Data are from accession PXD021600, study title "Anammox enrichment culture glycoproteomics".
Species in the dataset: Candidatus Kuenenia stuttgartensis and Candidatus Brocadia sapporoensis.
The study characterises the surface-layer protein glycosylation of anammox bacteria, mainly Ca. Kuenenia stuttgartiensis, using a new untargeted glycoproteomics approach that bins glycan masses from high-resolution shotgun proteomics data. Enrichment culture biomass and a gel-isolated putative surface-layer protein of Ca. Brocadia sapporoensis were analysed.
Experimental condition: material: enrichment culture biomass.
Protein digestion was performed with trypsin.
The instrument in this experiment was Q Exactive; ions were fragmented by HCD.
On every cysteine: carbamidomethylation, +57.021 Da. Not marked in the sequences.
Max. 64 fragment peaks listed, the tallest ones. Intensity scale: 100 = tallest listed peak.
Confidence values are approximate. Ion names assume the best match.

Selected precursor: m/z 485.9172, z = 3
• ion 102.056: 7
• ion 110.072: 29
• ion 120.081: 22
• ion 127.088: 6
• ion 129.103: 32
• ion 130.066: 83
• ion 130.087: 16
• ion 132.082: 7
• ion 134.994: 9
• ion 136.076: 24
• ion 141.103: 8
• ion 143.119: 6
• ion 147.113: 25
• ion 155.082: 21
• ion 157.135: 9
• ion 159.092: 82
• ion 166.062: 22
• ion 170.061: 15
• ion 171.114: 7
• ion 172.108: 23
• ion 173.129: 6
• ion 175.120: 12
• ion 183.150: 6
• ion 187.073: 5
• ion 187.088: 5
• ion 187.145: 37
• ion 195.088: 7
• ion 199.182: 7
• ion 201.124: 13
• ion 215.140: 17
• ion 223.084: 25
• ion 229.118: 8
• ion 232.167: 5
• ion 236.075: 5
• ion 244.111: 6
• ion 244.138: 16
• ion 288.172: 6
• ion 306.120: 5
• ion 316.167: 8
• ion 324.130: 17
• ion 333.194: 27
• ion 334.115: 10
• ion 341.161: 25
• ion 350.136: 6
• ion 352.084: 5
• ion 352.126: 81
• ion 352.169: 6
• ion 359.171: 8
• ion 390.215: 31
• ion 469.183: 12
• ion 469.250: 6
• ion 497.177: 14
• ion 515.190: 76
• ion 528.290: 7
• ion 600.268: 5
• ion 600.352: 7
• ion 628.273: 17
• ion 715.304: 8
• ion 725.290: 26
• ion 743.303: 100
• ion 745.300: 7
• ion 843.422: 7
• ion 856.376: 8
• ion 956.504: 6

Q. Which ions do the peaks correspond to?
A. 147.113 = y1, 333.194 = y2, 390.215 = y3, 244.138 = y4++, 600.352 = y5, 166.062 = b1, 223.084 = b2, 352.126 = b3, 515.190 = b4, 628.273 = b5, 743.303 = b6, 129.103 = y1-H2O, 130.087 = y1-NH3, 316.167 = y2-NH3, 334.115 = b3-H2O, 497.177 = b4-H2O, 725.290 = b6-H2O, 195.088 = a2, 324.130 = a3, 715.304 = a6, 127.088 = int PG-CO, 155.082 = int PG, 187.073 = int GE, 201.124 = int LD-CO, 229.118 = int LD, 244.111 = int GW, 341.161 = int PGW, 350.136 = int GEY, 102.056 = E immonium, 110.072 = H immonium, 136.076 = Y immonium, 159.092 = W immonium

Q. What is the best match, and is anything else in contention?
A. (fo)-HGEYLDLLPGWK
Posterior probability: 0.90

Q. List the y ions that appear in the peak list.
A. y1, y2, y3, y4 and y5.

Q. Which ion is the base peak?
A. The peak at m/z 743.303 belongs to b6, i.e. the first 6 residues (HGEYLD), charge 1+.

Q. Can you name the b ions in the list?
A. b1, b2, b3, b4, b5 and b6.

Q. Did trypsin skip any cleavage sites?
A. Missed cleavages: none.